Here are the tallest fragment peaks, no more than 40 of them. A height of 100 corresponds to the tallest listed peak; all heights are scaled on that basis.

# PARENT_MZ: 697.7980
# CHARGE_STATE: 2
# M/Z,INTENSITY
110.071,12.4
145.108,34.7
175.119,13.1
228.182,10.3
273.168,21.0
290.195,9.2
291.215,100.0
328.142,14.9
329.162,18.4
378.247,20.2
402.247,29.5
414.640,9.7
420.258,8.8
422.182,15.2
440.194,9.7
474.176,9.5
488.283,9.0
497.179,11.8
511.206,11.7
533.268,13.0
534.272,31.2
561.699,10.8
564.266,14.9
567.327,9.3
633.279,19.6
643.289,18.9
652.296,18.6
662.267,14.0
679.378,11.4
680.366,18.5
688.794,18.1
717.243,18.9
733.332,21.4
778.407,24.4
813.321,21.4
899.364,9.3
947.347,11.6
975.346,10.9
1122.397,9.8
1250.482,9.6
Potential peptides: unknown
Neutral mass: 1393.581 Da

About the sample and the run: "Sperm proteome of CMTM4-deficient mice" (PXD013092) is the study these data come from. Material from Mus musculus was analysed. Digestion protease: trypsin. Instrument used: Q Exactive.